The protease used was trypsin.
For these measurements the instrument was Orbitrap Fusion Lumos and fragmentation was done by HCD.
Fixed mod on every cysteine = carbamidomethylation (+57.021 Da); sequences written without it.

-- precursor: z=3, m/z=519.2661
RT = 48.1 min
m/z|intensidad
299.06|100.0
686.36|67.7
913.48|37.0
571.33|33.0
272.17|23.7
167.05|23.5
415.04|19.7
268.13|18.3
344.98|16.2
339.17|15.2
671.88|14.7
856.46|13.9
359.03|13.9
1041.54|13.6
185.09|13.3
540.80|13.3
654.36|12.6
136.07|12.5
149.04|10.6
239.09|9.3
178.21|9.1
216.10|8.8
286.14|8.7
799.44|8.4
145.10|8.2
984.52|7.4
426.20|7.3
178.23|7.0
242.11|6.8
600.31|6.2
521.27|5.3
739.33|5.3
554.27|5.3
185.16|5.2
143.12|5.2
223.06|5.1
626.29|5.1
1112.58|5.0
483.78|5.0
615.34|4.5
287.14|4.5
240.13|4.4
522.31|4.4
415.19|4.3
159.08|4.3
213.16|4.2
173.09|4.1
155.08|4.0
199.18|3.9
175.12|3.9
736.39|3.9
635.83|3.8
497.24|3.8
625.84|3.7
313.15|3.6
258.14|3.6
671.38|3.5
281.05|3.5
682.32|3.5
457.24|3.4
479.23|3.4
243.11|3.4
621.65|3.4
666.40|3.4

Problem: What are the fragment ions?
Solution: {"internal AT-CO": 145.10, "internal AT-H2O": 155.08, "internal AS": 159.08, "internal AT": 173.09, "y_1": 175.12, "b_2": 185.09, "internal SAG": 216.10, "internal GAGG": 243.11, "a_3": 258.14, "b_3-H2O": 268.13, "y_2": 272.17, "b_3": 286.14, "internal ASAG": 287.14, "b_4-H2O": 339.17, "internal DGK[GG]": 415.19, "b_5-H2O": 426.20, "y_8^2+": 457.24, "b_6-H2O": 497.24, "y_10^2+": 521.27, "y_4": 571.33, "y_12^2+": 600.31, "y_13^2+": 635.83, "b_9-H2O": 682.32, "y_5": 686.36, "y_6": 799.44, "y_7": 856.46, "y_8": 913.48, "y_9": 984.52, "y_10": 1041.54, "y_11": 1112.58}

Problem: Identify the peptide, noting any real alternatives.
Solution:
1. [Acetyl]-AATASAGAGGIDGK[GG]PR	very high

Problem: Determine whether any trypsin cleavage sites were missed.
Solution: Count: 0.